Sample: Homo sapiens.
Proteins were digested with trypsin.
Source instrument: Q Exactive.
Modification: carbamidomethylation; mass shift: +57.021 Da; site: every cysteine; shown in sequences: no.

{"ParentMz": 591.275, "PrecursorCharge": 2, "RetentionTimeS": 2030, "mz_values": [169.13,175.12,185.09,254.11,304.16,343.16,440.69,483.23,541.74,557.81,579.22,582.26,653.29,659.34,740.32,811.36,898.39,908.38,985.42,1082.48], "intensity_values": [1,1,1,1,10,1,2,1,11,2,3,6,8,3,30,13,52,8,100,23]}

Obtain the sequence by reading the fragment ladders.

The precursor, m/z 591.275 with charge state 2+, has neutral mass 1180.535 Da.

Beginning at water plus a proton (19.018), read the y ions from the C-terminus:
y1 175.12: +156.10 = R
y2 304.16: +129.04 = a gap consistent with E
y4 582.26: +278.10 = a gap that could be D + Y, or F + M
y5 653.29: +71.03 = A
y6 740.32: +87.03 = S
y7 811.36: +71.04 = A
y8 898.39: +87.03 = S
y9 985.42: +87.03 = S
y10 1082.48: +97.06 = P
End of the y ladder to MH+: 99.06 = V

Sequence with mass gaps: VPSSASA<278.10><129.04>R.

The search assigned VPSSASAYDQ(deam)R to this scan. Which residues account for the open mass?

YD accounts for the 278.10 gap (calc. 278.090).
Q(deam) accounts for the 129.04 gap (calc. 129.043).
Total: 1180.536 Da calculated, 1180.535 Da from the precursor.

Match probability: 99%
Ions assigned:
| m/z | ion |
|---|---|
| 169.13 | a2 |
| 175.12 | y1 |
| 185.09 | PS internal |
| 304.16 | y2 |
| 343.16 | PSSA internal |
| 440.69 | y8-H2O^2+ |
| 541.74 | y10^2+ |
| 582.26 | y4 |
| 653.29 | y5 |
| 740.32 | y6 |
| 811.36 | y7 |
| 898.39 | y8 |
| 985.42 | y9 |
| 1082.48 | y10 |